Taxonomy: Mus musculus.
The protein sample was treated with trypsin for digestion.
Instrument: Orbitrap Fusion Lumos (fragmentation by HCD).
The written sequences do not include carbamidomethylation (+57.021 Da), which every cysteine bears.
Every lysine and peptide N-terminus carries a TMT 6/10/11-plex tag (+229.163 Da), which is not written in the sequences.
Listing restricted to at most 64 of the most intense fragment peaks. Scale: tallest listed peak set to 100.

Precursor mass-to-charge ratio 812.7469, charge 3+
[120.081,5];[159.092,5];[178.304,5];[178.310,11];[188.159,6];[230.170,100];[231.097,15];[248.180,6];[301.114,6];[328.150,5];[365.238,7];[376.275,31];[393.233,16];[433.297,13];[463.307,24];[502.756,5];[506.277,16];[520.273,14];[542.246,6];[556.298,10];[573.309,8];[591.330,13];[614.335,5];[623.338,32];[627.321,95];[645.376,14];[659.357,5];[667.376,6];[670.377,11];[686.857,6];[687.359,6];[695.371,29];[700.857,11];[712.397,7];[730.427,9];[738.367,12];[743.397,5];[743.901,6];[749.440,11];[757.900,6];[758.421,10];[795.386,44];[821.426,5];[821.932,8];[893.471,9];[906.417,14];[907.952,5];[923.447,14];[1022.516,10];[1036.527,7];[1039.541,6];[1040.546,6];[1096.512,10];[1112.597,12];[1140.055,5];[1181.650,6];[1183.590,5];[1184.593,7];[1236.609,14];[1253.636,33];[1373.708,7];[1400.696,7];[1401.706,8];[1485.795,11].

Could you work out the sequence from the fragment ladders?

The uncharged mass of the precursor at m/z 812.7469 (3+) is 2435.219 Da.

The y-ion series, read from the C-terminus, with a start of 19.018 (water plus a proton):
y1 376.275: +357.257 = K(+229.16)
y2 463.307: +87.032 = S
y3 623.338: +160.031 = C(+57.02)
y4 738.367: +115.029 = D
y5 795.386: +57.019 = G
y6 923.447: +128.061 = Q
y7 1036.527: +113.080 = L/I
y8 1183.590: +147.063 = F
MH+ - last y ion: 1252.64 = an unassigned stretch

For the b series, read from the N-terminus and start from a proton (1.007):
b1 393.233: +392.226 = Y with the terminal +229.16
b2 556.298: +163.065 = Y
b3 712.397: +156.099 = R
b? 1039.541: +327.144 = an unassigned stretch
b? 1253.636: +214.095 = maybe D + V; order not shown
b? 1400.696: +147.060 = F

That gives YYR[327.144][214.095]FLQGDCSK; these steps do not settle the rest. Any L could be I.

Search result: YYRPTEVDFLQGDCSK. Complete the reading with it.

PTE weighs 327.143, for the gap of 327.144.
VD weighs 214.095, for the gap of 214.095.
Whole peptide: calculated 2435.220 Da, measured 2435.219.

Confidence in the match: 99%
Annotation:
230.17: cleaved tag
627.32: b8(2+)
795.39: y5
1253.64: b8
623.34: y3
376.28: y1
695.37: b3-NH3
463.31: y2
393.23: b1
231.10: int. TE
906.42: y6-NH3
1236.61: b8-NH3
923.45: y6
520.27: b6(2+)
738.37: y4
700.86: b9(2+)
556.30: b2
893.47: b5-NH3
821.93: b11(2+) isotope
1401.71: b9 isotope
1184.59: y8 isotope
365.24: a1
712.40: b3
1400.70: b9
1036.53: y7
542.25: int. PTEVD
301.11: int. QGD
1040.55: b6 isotope
1039.54: b6
120.08: F immonium
1183.59: y8
328.15: int. PTE
821.43: b11(2+)